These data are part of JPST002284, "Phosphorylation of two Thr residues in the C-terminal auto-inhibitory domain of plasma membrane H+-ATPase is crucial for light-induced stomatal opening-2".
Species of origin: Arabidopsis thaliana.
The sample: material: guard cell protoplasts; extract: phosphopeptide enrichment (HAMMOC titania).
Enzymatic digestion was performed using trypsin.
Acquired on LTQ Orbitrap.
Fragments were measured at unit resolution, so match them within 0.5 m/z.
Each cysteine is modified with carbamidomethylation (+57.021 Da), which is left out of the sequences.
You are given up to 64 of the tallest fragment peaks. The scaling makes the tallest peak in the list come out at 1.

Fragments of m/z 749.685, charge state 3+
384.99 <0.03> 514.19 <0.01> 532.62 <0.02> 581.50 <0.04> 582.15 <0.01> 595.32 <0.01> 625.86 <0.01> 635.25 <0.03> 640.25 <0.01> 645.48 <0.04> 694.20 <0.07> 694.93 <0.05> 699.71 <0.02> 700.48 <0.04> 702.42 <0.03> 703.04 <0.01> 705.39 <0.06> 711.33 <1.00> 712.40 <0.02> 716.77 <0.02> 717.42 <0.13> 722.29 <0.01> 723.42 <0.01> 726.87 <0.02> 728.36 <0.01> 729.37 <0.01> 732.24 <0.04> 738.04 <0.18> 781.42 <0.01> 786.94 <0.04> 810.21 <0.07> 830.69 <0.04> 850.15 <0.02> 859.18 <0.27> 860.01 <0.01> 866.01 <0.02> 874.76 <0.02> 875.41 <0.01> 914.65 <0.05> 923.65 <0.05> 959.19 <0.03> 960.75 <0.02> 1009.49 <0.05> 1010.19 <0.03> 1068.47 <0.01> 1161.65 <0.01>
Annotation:
581.50 → y(9)^2+
645.48 → y(11)-H3PO4^2+
694.20 → y(11)^2+
702.42 → y(12)-H3PO4^2+
717.42 → precursor-H3PO4^3+
738.04 → y(13)-H3PO4^2+
786.94 → y(13)^2+
810.21 → y(15)-H3PO4^2+
830.69 → y(14)^2+
859.18 → y(15)^2+
923.65 → y(16)^2+
960.75 → y(18)-H3PO4^2+
1009.49 → y(18)^2+
Proposed sequence: QTTAEGSANPEPDQILS[+79.9663]PRR (firm)
Theoretical neutral mass: 2246.0329 Da | Matched intensity: 38% | Bond coverage: 7 of 19